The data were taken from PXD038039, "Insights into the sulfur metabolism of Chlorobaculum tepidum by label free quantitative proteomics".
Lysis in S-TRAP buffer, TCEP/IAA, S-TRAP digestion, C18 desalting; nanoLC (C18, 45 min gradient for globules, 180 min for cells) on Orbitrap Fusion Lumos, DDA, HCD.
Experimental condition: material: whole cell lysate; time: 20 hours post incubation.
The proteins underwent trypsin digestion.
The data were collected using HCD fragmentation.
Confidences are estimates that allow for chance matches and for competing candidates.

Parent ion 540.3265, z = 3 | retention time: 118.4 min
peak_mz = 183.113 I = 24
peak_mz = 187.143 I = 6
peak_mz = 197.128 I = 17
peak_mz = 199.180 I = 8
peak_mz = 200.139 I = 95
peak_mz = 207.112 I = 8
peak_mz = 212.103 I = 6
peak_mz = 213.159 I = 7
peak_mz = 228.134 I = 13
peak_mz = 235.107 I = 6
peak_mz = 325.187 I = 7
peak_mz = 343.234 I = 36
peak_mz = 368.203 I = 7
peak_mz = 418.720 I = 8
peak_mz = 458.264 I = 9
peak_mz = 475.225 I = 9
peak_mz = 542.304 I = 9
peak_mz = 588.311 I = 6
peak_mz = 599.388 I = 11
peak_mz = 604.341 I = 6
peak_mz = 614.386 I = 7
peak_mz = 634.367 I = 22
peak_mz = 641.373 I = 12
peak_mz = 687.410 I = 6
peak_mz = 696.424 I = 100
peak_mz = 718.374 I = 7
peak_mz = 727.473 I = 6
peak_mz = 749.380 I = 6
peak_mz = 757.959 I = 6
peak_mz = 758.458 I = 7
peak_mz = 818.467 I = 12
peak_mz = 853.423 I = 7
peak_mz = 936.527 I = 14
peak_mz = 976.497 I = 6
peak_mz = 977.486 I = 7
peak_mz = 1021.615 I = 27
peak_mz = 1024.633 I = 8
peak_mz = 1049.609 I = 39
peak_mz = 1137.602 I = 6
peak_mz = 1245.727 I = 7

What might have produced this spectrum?
1. NLPNRPTVLTGLPVK (firm)

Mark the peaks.
696.424 y13^2; 200.139 a2; 343.234 y3; 197.128 internal PV; 228.134 b2; 1024.633 y10; 213.159 internal VL; 368.203 internal PNR; 614.386 y6; 325.187 b3; 212.103 internal PN; 727.473 y7

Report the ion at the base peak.
The m/z 696.424 peak is y13^2, meaning the last 13 residues (PNRPTVLTGLPVK), charge 2+.

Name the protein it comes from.
Iron(III) ABC transporter, periplasmic iron-binding protein (CT0410, Q8KFB7), residues 252 to 266.